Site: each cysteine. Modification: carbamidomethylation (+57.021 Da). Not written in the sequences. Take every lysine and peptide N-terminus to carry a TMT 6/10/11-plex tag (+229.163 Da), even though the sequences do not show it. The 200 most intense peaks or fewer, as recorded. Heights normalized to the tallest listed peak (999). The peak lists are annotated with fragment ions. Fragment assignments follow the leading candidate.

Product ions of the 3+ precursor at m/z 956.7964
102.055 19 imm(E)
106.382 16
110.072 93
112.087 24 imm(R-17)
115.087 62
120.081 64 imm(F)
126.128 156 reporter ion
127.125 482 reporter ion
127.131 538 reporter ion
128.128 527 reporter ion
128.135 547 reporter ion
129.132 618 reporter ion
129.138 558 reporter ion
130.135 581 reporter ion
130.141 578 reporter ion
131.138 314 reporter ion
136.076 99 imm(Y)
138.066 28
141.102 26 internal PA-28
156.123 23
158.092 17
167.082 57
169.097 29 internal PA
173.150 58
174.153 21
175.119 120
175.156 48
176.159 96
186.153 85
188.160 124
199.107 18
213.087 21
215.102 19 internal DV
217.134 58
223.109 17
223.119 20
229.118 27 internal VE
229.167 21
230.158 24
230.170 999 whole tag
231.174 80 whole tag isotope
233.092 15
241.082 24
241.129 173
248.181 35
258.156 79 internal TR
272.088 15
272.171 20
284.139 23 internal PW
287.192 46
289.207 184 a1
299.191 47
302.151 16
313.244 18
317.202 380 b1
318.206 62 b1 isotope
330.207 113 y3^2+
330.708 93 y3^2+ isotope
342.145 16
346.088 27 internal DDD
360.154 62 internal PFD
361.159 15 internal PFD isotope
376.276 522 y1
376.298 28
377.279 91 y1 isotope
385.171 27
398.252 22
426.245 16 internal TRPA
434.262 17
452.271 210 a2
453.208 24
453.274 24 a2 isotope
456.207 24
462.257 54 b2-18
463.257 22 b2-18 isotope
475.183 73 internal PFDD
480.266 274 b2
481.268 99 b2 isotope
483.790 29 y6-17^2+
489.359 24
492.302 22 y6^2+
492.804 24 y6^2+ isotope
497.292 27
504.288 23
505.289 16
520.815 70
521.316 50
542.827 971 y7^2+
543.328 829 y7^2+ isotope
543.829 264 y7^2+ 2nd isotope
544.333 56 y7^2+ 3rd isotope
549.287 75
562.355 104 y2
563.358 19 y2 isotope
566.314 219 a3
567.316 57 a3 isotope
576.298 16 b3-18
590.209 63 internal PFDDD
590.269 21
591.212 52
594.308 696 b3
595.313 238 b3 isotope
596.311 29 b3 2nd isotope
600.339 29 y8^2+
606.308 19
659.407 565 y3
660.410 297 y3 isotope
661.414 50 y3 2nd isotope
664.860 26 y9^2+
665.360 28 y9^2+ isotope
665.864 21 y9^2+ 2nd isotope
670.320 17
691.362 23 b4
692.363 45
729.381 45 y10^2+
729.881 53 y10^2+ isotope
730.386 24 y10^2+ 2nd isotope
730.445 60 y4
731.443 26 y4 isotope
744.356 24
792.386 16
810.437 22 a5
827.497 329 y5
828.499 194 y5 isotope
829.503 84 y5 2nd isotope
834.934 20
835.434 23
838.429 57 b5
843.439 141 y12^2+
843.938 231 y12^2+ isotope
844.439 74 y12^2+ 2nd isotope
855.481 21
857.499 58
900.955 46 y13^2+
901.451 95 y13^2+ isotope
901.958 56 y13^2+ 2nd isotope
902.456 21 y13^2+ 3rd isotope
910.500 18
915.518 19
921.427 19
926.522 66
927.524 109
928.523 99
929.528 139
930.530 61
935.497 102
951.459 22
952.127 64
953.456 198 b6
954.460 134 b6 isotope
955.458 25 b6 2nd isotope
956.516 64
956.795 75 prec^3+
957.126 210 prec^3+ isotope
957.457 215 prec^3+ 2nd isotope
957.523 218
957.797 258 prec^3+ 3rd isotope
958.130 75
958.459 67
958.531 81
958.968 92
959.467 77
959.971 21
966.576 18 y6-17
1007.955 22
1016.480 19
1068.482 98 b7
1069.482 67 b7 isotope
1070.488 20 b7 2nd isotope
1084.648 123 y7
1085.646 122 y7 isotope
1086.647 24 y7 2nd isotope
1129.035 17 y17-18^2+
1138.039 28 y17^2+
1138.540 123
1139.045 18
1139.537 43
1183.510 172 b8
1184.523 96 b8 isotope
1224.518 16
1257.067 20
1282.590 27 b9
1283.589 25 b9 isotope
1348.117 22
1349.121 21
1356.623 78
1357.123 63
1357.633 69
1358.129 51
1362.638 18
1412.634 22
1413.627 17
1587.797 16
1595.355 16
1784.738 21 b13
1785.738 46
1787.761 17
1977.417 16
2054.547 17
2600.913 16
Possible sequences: {"SYNPFDDDVEEEDTRPAPWK": "99%"}
Molecular formula: C122[13C]8H188N28[15N]2O43
Protein: Synaptosomal-associated protein 29 (Snap29, Q9ERB0)
Protein positions: 7-26
Taxon: Mus musculus
Neutral mass: 2867.367 Da
Order not fixed by the main ion series: none

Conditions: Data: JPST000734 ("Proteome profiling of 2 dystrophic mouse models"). Sample source (organism): Mus musculus. Conditions of this sample: strain: C57BL/6 background; material: tibialis anterior muscle; health: mixed: healthy and Duchenne muscular dystrophy models; time: 16 weeks of age; multiplexed genotypes: wild type, mdx, mdx52 (3 mice each); fraction: IEF fraction 16. Enzyme: trypsin. Run on Q Exactive, fragmented with HCD.